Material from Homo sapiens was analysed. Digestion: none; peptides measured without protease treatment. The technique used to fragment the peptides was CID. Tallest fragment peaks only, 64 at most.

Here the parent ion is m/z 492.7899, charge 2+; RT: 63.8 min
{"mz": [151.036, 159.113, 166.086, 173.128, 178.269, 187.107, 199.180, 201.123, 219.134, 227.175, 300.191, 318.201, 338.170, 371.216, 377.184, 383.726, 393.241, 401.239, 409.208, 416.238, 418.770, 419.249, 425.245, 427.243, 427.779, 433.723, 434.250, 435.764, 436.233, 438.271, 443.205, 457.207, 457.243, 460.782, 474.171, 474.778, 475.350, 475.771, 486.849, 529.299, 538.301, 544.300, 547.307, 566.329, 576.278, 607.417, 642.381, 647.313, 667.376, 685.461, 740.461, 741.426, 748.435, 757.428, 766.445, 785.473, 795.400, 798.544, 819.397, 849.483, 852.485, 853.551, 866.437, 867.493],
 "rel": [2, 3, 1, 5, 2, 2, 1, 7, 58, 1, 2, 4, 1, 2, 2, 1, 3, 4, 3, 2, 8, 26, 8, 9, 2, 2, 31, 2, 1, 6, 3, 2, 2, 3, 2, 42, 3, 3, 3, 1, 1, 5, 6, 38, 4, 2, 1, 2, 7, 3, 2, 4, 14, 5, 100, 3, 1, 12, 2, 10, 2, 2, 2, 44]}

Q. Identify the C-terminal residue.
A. V (valine).

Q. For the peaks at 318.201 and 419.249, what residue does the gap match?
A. Spacing 101.048 -> threonine (T), residue mass 101.048.

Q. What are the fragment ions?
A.
- 219.134: y2
- 318.201: y3
- 419.249: y4
- 547.307: y5
- 438.271: b4
- 566.329: b5
- 667.376: b6
- 766.445: b7
- 867.493: b8
- 201.123: y2-H2O
- 300.191: y3-H2O
- 401.239: y4-H2O
- 529.299: y5-H2O
- 642.381: y6-H2O
- 748.435: b7-H2O
- 849.483: b8-H2O
- 457.243: internal NLQT

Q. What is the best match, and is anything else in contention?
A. LPNLQTVTV [98%]

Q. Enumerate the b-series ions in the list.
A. b4, b5, b6, b7 and b8.

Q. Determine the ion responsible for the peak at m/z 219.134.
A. Identity of m/z 219.134: y2 - the last 2 residues (TV), charge 1+.

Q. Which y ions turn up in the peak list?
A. y2, y3, y4 and y5.